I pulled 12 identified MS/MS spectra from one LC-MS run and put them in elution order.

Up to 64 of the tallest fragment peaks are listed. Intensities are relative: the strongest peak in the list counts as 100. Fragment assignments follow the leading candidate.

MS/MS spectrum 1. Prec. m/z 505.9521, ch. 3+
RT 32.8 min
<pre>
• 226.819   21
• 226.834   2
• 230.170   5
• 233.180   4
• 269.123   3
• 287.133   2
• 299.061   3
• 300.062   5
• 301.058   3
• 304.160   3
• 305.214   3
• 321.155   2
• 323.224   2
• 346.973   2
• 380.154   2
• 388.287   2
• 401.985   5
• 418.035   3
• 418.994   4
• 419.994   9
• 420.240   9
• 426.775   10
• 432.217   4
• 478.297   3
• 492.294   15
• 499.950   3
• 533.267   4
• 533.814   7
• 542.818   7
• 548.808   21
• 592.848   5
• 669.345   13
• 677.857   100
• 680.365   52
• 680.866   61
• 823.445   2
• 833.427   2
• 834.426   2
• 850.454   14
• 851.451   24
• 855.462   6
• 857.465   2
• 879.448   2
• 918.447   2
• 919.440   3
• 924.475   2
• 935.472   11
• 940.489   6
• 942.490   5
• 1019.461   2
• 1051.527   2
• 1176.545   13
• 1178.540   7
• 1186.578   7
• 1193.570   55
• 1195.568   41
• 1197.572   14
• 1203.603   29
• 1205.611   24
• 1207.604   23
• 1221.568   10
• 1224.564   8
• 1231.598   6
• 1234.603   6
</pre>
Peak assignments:
304.160 y2+
432.217 y3+
533.267 y4+
548.808 y6++
420.240 b1+
426.775 b2++
492.294 b3++
542.818 b4++
287.133 y2-NH3+
533.814 b4-H2O++
499.950 precursor-H2O+++
305.214 whole tag
Likeliest peptide: (+304.21)-DK(+304.21)MTQER, probability 90%

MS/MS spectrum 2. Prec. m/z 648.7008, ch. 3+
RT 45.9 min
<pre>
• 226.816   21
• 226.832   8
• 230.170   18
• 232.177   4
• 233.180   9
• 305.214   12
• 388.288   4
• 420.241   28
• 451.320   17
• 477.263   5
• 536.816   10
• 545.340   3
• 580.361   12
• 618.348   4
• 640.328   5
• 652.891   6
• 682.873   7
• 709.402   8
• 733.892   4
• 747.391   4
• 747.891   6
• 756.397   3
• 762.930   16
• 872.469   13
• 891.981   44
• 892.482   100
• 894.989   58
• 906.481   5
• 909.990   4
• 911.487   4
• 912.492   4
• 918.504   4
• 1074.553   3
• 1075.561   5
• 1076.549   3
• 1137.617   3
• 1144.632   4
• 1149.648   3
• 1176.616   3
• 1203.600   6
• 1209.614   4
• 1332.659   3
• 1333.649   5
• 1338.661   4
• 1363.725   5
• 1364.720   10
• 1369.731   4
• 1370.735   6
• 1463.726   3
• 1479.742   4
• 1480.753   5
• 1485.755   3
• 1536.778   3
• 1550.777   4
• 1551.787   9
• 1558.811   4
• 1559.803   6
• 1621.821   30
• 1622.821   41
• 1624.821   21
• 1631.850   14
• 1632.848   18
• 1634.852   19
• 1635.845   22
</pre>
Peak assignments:
451.320 y1+
580.361 y2+
709.402 y3+
872.469 y4+
652.891 y5++
762.930 y7++
420.241 b1+
477.263 b2+
640.328 b3+
536.816 b4++
618.348 b5++
1364.720 b6+
682.873 b6++
747.391 b7++
305.214 whole tag
747.891 b7++ M+1
Likeliest peptide: (+304.21)-DGYK(+304.21)YEEK(+304.21), probability 99%

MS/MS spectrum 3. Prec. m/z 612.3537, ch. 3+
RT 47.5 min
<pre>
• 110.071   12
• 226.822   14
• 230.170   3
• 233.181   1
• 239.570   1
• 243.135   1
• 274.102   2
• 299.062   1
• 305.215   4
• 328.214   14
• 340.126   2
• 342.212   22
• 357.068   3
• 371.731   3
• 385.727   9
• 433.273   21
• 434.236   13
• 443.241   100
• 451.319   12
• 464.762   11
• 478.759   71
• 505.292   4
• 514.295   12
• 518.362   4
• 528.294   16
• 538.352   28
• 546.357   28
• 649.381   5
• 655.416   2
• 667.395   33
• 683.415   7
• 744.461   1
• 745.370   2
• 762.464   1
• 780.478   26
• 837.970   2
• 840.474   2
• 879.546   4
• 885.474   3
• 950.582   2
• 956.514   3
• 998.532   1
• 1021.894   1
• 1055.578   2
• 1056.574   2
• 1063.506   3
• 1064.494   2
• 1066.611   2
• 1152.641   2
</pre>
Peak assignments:
451.319 y1+
538.352 y2+
667.395 y3+
780.478 y4+
879.546 y5+
950.582 y6+
1152.641 y8+
433.273 b1+
546.357 b2+
683.415 b3+
342.212 b3++
385.727 b4++
885.474 b5+
443.241 b5++
956.514 b6+
478.759 b6++
1055.578 b7+
528.294 b7++
649.381 y3-H2O+
762.464 y4-H2O+
434.236 b5-H2O++
518.362 a2+
655.416 a3+
243.135 int IE
274.102 int SDA
340.126 int HSD
110.071 imm H
305.215 whole tag
1056.574 b7+ M+1
Likeliest peptide: (+304.21)-QIHSDAVIESK(+304.21), probability 99%

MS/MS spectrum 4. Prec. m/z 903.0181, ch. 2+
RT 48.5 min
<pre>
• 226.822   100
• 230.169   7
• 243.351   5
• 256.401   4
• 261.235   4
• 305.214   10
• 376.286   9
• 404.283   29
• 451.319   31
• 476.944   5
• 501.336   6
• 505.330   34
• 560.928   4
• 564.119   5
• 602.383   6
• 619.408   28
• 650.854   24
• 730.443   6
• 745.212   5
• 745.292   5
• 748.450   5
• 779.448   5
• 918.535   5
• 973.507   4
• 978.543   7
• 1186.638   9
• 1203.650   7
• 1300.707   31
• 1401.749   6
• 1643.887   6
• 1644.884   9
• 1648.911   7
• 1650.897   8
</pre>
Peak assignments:
451.319 y1+
619.408 y3+
748.450 y4+
978.543 y6+
1203.650 y8+
1300.707 y9+
650.854 y9++
1401.749 y10+
404.283 b1+
505.330 b2+
602.383 b3+
1186.638 b8+
730.443 y4-H2O+
376.286 a1+
305.214 whole tag
Likeliest peptide: (+304.21)-VTPPQTEEPAK(+304.21), probability 99%

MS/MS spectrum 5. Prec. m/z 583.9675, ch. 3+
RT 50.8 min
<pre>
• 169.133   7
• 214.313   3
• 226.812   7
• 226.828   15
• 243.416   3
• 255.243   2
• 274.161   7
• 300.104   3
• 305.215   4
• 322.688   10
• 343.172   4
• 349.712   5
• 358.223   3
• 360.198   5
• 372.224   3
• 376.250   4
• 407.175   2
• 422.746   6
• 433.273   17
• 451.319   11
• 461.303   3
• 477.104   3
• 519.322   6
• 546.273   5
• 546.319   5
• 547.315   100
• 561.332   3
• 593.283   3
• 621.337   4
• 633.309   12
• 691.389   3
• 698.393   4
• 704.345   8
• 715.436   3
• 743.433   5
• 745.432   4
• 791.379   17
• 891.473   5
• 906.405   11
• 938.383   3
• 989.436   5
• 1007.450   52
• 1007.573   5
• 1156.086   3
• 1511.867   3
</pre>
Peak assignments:
360.198 y3+
546.273 y4+
633.309 y5+
704.345 y6+
791.379 y7+
906.405 y8+
1007.450 y9+
433.273 b1+
547.315 b2+
743.433 b4+
343.172 y3-NH3+
989.436 y9-H2O+
593.283 y11-H2O++
519.322 a2+
715.436 a4+
305.215 whole tag
Likeliest peptide: (+304.21)-QNPVTDSASWGQR, probability 99%

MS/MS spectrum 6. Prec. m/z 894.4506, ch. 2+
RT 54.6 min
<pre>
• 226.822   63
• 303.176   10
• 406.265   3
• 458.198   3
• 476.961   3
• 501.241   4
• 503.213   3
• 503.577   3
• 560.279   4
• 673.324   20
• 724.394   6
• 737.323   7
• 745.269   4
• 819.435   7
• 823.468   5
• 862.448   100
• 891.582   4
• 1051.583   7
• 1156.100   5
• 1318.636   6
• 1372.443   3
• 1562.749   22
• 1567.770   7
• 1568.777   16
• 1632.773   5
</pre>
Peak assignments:
303.176 y2+
737.323 y6+
406.265 b1+
724.394 b4+
823.468 b5+
1051.583 b7+
673.324 y6-CH4SO+
1318.636 y12-CH4SO+
862.448 precursor-CH4SO++
Likeliest peptide: (+304.21)-TGNFVIDSM(+15.99)AEQR, probability 90%

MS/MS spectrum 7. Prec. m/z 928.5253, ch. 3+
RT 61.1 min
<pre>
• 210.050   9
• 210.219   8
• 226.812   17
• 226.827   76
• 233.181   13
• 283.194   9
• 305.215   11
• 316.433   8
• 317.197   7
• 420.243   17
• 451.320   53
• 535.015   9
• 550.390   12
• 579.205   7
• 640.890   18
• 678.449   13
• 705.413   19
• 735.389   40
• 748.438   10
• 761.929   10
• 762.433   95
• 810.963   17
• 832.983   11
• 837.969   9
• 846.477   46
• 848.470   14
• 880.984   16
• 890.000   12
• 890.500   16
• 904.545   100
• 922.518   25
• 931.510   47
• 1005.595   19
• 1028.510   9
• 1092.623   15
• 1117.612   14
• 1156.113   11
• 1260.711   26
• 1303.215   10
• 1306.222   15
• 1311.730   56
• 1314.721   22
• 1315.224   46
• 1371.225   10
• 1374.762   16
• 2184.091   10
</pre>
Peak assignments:
451.320 y1+
550.390 y2+
678.449 y3+
904.545 y5+
1005.595 y6+
1092.623 y7+
1260.711 y9+
1374.762 y10+
420.243 b1+
735.389 b4+
848.470 b5+
640.890 b6++
705.413 b7++
762.433 b8++
810.963 b9++
846.477 b10++
890.000 b11++
1117.612 b15++
837.969 b10-NH3++
880.984 b11-H2O++
931.510 b12-H2O++
922.518 precursor-H2O+++
305.215 whole tag
890.500 b11++ M+1
Likeliest peptide: (+304.21)-DLSDIK(+304.21)ENPASTPEQVK(+304.21), probability 99%

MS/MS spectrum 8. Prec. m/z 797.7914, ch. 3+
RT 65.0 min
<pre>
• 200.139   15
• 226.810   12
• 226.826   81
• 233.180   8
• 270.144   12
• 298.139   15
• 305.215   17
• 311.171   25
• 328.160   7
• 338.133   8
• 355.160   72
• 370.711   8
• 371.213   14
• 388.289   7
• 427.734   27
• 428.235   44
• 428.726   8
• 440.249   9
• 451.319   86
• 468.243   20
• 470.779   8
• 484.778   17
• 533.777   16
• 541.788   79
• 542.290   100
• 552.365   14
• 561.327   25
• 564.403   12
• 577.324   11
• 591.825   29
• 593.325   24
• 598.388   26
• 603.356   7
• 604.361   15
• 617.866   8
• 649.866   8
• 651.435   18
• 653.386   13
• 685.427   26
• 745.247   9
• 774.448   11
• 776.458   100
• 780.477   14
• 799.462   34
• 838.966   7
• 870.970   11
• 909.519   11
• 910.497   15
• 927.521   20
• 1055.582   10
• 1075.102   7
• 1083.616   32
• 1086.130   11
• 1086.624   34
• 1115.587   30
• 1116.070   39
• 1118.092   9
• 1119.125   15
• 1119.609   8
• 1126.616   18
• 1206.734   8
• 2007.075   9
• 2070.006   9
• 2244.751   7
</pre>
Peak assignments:
451.319 y1+
564.403 y2+
651.435 y3+
780.477 y4+
909.519 y5+
1206.734 y8+
604.361 y11+++
593.325 b5++
649.866 b6++
870.970 b10++
776.458 precursor-CH4SO+++
305.215 whole tag
Likeliest peptide: (+304.21)-M(+15.99)EK(+304.21)GDLALEESLK(+304.21), probability 90%

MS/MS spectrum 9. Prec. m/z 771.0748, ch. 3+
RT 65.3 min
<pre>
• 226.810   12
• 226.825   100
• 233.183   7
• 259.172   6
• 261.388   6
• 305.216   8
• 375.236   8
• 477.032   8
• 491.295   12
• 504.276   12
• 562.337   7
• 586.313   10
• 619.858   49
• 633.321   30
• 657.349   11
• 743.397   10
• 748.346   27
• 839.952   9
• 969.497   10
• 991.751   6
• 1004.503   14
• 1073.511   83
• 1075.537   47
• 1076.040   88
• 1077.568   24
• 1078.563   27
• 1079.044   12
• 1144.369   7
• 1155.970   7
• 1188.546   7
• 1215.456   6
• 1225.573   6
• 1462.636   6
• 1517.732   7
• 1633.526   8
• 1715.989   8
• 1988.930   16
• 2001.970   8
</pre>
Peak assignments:
375.236 y3+
504.276 y4+
633.321 y5+
748.346 y6+
1073.511 y9+
1188.546 y10+
491.295 b1+
562.337 b2+
619.858 b5++
839.952 b9++
305.216 whole tag
Likeliest peptide: (+304.21)-WAK(+304.21)EDPLDDEEISR, probability 99%

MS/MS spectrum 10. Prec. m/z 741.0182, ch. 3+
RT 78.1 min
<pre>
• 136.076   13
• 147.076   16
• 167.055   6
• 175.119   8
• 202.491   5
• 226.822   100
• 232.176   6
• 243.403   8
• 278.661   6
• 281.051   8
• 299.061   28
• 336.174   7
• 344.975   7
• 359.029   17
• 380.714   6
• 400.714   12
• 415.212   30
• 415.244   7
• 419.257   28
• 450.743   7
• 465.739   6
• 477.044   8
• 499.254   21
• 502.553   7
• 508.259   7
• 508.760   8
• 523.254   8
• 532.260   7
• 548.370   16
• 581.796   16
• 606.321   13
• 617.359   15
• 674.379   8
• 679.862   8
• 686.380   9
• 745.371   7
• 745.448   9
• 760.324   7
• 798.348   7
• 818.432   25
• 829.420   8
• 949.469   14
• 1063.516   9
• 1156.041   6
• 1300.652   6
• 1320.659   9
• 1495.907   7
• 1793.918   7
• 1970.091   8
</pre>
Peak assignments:
147.076 y1+
419.257 b1+
617.359 b3+
674.379 b4+
818.432 b6+
949.469 b7+
1063.516 b8+
136.076 imm Y
Likeliest peptide: (+304.21)-NPTGSGMNVFDYSSEAIQ, probability 90%

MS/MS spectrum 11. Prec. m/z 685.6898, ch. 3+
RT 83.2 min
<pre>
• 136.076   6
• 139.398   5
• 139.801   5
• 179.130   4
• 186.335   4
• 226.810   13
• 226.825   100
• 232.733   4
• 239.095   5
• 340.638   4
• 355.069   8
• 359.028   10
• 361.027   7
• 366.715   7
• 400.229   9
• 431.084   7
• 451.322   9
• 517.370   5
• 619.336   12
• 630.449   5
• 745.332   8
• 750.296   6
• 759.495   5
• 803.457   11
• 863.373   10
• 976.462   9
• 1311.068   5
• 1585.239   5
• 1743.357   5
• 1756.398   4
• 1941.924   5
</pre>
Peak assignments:
750.296 y6+
863.373 y7+
976.462 y8+
619.336 b4+
803.457 b6+
136.076 imm Y
Likeliest peptide: (+304.21)-ADAGIAYIIISDEDER, probability 90%

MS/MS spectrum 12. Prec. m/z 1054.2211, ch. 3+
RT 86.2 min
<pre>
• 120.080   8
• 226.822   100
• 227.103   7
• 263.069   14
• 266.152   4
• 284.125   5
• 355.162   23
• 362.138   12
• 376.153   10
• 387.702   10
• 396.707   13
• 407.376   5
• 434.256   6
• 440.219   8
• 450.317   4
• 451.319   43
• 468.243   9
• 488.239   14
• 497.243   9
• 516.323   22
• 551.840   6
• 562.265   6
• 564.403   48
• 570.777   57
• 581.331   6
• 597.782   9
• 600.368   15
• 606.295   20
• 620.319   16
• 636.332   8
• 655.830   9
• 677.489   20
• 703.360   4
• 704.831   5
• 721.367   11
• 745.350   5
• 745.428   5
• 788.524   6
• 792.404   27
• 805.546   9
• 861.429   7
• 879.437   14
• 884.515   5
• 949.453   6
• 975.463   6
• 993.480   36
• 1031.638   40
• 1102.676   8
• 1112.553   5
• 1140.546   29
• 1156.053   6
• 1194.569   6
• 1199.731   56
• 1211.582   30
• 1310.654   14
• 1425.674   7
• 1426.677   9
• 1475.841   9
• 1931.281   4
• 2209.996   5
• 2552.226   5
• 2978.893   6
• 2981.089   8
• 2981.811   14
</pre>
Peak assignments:
451.319 y1+
564.403 y2+
677.489 y3+
805.546 y4+
1031.638 y6+
516.323 y6++
1102.676 y7+
551.840 y7++
1199.731 y8+
600.368 y8++
1475.841 y10+
434.256 b1+
620.319 b3+
721.367 b4+
792.404 b5+
879.437 b6+
993.480 b7+
1140.546 b8+
1211.582 b9+
1310.654 b10+
1425.674 b11+
788.524 y4-NH3+
703.360 b4-H2O+
861.429 b6-H2O+
975.463 b7-H2O+
1112.553 a8+
227.103 int EP
263.069 int DM(+15.99)
266.152 int PAP
355.162 int PEQ
362.138 int VDM(+15.99)
376.153 int DM(+15.99)I
468.243 int PEQI
581.331 int PEQII
636.332 int PAPEQI
120.080 imm F
1426.677 b11+ M+1
Likeliest peptide: (+304.21)-EADTASNFAVDM(+15.99)IFEPAPEQIIK(+304.21), probability 99%

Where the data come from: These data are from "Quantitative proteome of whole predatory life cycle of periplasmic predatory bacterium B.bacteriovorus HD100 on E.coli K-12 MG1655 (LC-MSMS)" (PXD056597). Species of origin: Bdellovibrio bacteriovorus HD100. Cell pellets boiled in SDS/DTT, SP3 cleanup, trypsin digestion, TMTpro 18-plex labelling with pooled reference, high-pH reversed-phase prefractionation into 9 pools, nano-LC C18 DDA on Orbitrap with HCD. The protease used was trypsin. Mass spectrometer: Orbitrap Fusion Lumos.